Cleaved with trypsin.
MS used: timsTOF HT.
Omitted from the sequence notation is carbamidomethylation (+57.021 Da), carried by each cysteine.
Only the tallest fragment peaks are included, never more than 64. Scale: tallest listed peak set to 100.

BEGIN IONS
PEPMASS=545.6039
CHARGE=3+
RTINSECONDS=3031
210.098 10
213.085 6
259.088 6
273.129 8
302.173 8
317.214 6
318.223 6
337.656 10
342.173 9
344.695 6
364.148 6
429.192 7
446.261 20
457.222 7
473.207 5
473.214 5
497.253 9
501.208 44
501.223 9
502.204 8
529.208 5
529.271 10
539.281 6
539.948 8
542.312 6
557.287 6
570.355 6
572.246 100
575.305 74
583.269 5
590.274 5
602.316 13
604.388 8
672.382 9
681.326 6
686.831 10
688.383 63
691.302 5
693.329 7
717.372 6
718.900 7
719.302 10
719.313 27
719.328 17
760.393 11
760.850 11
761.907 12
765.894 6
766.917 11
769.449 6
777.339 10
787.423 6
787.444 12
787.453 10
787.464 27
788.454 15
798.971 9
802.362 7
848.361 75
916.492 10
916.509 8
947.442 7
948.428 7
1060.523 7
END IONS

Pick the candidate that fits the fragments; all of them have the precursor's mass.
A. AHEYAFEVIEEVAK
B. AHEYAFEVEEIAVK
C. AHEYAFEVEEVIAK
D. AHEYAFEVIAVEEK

The answer is A. Matching b and y ions: 13 for A, 10 for B, 9 for C and 11 for D.

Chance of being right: 0.99
Fragment annotation: [(317.214, "y3"), (446.261, "y4"), (575.305, "y5"), (688.383, "y6"), (344.695, "y6++"), (787.453, "y7"), (916.492, "y8"), (501.208, "b4"), (572.246, "b5"), (719.313, "b6"), (848.361, "b7"), (947.442, "b8"), (1060.523, "b9"), (557.287, "y5-H2O"), (769.449, "y7-H2O"), (473.214, "a4"), (364.148, "int. EYA")]